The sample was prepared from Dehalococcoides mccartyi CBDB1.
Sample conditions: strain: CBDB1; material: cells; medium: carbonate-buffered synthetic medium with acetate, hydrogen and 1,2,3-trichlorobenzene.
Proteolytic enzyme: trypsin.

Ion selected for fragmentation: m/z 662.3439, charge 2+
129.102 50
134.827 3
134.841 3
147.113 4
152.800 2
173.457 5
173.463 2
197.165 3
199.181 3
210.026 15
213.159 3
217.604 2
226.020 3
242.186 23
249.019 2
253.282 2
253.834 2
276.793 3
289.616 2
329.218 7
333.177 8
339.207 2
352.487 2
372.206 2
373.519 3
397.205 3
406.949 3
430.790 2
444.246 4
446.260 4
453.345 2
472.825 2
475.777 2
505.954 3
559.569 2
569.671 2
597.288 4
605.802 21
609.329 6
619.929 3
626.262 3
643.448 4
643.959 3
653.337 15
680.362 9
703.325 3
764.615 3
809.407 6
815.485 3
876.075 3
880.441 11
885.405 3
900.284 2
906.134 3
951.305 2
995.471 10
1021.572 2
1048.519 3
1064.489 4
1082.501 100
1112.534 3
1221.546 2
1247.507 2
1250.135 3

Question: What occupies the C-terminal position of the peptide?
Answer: Lysine (K).

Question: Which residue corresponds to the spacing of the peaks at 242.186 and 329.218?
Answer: That is a gap of 87.032, so it matches serine (S) (residue mass 87.032).

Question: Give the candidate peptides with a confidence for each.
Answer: LKSDAEAYLGEK - confident

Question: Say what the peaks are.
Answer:
147.113	y1
333.177	y3
446.260	y4
609.329	y5
680.362	y6
809.407	y7
880.441	y8
995.471	y9
1082.501	y10
605.802	y11++
242.186	b2
329.218	b3
444.246	b4
129.102	y1-H2O
1064.489	y10-H2O
597.288	y11-NH3++
653.337	parent-H2O++

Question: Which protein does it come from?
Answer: Chaperone protein DnaK (dnaK, Q3ZYV1), residues 128 to 139.

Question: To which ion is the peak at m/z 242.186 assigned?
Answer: The ion at m/z 242.186 is b2, corresponding to the first 2 residues (LK), charge 1+.